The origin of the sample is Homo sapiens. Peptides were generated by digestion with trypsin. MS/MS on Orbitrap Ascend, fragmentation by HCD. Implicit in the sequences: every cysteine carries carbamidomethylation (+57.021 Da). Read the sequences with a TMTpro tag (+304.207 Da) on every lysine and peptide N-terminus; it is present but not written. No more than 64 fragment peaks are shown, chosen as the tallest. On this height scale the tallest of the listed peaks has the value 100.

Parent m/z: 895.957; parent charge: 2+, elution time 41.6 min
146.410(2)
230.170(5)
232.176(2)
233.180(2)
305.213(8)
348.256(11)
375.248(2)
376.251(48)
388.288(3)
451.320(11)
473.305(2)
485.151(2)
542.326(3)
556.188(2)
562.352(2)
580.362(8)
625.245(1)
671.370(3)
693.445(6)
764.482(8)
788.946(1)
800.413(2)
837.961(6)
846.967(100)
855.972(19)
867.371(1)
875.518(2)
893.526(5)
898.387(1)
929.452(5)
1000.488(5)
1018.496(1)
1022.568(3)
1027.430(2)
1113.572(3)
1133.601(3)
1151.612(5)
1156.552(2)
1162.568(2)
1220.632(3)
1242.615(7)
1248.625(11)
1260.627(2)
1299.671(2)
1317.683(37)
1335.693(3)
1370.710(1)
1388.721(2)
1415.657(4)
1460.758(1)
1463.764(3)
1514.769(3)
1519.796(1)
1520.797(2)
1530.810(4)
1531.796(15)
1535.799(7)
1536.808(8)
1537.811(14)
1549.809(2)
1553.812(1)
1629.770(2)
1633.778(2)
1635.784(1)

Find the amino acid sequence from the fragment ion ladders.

For the precursor at m/z 895.957 in charge state 2+, the neutral mass is 1789.899 Da.

y series from the C-terminal end, starting value H2O + H+ (19.018):
y1 451.320: +432.302 = K(+304.21)
y2 580.362: +129.042 = E
y3 693.445: +113.083 = L/I
y4 764.482: +71.037 = A
y5 893.526: +129.044 = E
y6 1022.568: +129.042 = E
y7 1151.612: +129.044 = E
y ion 1415.657: +264.045 = a gap of unknown composition
Between the last y ion and the whole peptide (MH+): 375.25 = A with the terminal +304.21

Stepping through the b ions from the N-terminus, beginning from a proton (1.007):
b1 376.251: +375.244 = A with the terminal +304.21
b2 473.305: +97.054 = P
b ion 898.387: +425.082 = a gap of unknown composition
b ion 1027.430: +129.043 = E

Given the precursor mass, the b ion at 473.305 and the y ion at 1151.612 break bonds that are 167.00 apart: S(+79.97)

APS[Phospho]EEEALEK is the matched peptide, and its calculated mass is 1789.900 Da. Telling L from I takes more than these masses.

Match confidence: 0.99
Fragment matches: 846.967: parent-H3PO4++, 376.251: b1, 1317.683: y9-H3PO4, 451.320: y1, 348.256: a1, 305.213: whole tag, 580.362: y2, 764.482: y4, 1242.615: b9-H3PO4, 693.445: y3, 1151.612: y7, 893.526: y5, 1000.488: b7-H3PO4, 929.452: b6-H3PO4, 1415.657: y9, 1113.572: b8-H3PO4, 671.370: b4-H3PO4, 1022.568: y6, 542.326: b3-H3PO4, 1133.601: y7-H2O, 1220.632: y8-H3PO4, 800.413: b5-H3PO4, 1027.430: b6, 562.352: y2-H2O, 875.518: y5-H2O, 473.305: b2, 898.387: b5